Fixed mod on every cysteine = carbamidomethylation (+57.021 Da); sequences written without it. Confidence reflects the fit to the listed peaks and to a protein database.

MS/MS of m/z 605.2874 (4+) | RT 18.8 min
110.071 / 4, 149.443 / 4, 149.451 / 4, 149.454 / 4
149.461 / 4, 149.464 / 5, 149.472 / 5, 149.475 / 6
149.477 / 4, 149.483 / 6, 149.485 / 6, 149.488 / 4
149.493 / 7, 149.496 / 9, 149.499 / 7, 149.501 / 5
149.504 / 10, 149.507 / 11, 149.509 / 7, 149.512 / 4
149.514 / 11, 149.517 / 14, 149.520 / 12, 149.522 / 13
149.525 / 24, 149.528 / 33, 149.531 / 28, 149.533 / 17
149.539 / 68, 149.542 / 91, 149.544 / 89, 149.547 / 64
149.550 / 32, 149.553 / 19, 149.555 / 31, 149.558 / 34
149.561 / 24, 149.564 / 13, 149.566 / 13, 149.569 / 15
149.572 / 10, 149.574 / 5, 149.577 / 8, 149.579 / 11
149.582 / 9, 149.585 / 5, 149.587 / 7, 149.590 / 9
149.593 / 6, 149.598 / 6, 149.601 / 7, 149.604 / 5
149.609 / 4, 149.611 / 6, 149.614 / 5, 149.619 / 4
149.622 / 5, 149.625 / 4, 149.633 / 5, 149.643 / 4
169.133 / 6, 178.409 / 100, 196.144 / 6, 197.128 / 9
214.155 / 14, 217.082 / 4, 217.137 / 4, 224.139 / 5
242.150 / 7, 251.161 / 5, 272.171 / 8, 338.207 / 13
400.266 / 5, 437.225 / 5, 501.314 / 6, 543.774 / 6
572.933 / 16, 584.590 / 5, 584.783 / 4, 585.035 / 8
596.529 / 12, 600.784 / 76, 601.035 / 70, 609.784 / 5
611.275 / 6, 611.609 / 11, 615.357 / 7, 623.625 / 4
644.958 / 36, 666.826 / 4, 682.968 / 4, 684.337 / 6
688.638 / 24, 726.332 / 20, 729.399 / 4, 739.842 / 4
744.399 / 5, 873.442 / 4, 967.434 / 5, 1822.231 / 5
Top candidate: QLLMTDTHM[Oxidation]LETDEENTKPR [0.95]
Calculated monoisotopic mass: 2417.1203 Da; Error: +0.1 ppm; Backbone bonds with an ion: 13 of 19; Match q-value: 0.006; Source protein: DmX-like protein 1 (DMXL1, Q9Y485); Neutral mass: 2417.120 Da; Peptide ends: one end was not made by the enzyme
Assignments: 272.171 [y2]; 400.266 [y3]; 501.314 [y4]; 251.161 [y4(2+)]; 615.357 [y5]; 744.399 [y6]; 873.442 [y7]; 437.225 [y7(2+)]; 609.784 [y10(2+)]; 739.842 [y12(2+)]; 572.933 [y14(3+)]; 611.275 [y15(3+)]; 644.958 [y16(3+)]; 688.638 [y17(3+)]; 726.332 [y18(3+)]; 242.150 [b2]; 600.784 [b10(2+)]; 224.139 [b2-H2O]; 338.207 [b3-NH3]; 684.337 [b6-H2O]; 214.155 [a2]; 601.035 [p-NH3(4+)]; 110.071 [imm H]; 611.609 [y15(3+) isotope]

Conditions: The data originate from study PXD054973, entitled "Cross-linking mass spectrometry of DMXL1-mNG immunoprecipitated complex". The sample derives from Homo sapiens. Recorded for this sample: strain: U2OS; material: cells; genotype: DMXL1-mNeonGreen tagged; extract: anti-mNeonGreen immunoprecipitate, DSSO cross-linked peptides. Enzyme: trypsin. Fragmentation: HCD; instrument: Orbitrap Fusion Lumos.